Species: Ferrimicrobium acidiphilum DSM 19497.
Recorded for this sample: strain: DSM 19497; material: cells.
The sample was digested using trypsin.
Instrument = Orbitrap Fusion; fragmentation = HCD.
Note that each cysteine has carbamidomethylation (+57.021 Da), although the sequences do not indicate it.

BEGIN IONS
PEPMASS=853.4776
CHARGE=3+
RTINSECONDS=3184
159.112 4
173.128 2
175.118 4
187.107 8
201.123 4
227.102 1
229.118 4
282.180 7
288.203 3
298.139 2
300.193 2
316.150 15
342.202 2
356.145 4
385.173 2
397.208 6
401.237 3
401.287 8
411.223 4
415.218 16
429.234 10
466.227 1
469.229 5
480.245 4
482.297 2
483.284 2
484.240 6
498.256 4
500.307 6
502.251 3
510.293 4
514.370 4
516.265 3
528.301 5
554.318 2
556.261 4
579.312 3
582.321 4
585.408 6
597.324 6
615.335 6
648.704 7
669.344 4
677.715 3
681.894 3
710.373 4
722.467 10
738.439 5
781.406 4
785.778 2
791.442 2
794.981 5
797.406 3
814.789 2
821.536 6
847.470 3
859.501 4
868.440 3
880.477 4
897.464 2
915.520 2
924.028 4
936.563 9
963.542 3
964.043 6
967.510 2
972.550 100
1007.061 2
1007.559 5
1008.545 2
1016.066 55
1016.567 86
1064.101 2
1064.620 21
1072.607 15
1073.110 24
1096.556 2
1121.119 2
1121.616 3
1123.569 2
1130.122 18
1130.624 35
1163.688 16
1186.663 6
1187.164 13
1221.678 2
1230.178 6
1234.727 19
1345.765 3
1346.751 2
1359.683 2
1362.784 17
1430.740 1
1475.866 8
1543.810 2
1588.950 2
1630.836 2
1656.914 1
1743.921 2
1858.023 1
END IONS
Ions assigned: 175.12: y1 | 288.20: y2 | 401.29: y3 | 514.37: y4 | 585.41: y5 | 722.47: y6 | 821.54: y7 | 936.56: y8 | 1064.62: y9 | 1163.69: y10 | 1234.73: y11 | 1362.78: y12 | 681.89: y12²⁺ | 1475.87: y13 | 738.44: y13²⁺ | 1588.95: y14 | 794.98: y14²⁺ | 859.50: y15²⁺ | 924.03: y16²⁺ | 972.55: y17²⁺ | 1016.07: y18²⁺ | 1072.61: y19²⁺ | 1130.12: y20²⁺ | 1186.66: y21²⁺ | 791.44: y21³⁺ | 1230.18: y22²⁺ | 187.11: b2 | 300.19: b3 | 415.22: b4 | 528.30: b5 | 615.34: b6 | 1345.77: y12-NH3 | 963.54: y17-H2O²⁺ | 964.04: y17-NH3²⁺ | 1007.06: y18-H2O²⁺ | 1007.56: y18-NH3²⁺ | 1064.10: y19-NH3²⁺ | 1121.12: y20-H2O²⁺ | 1121.62: y20-NH3²⁺ | 282.18: b3-H2O | 397.21: b4-H2O | 510.29: b5-H2O | 597.32: b6-H2O | 159.11: a2 | 500.31: a5 | 847.47: precursor-H2O³⁺ | 173.13: internal SL-CO | 201.12: internal SL | 227.10: internal PE | 229.12: internal LD | 298.14: internal SLD-H2O | 316.15: internal SLD | 342.20: internal LDL | 356.15: internal PEE | 429.23: internal SLDL | 469.23: internal PEEL | 710.37: internal PEELLQ | 1016.57: y18²⁺ iso1 | 1073.11: y19²⁺ iso1 | 1130.62: y20²⁺ iso1 | 1187.16: y21²⁺ iso1
Top candidate: VSLDLSPEELLQAVQDVHAIIIR, probability 0.99
Mods: none | Cleavages seen: 22 of 22 | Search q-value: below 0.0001 | Protein's organism: Ferrimicrobium acidiphilum | Order not shown by the fragments: none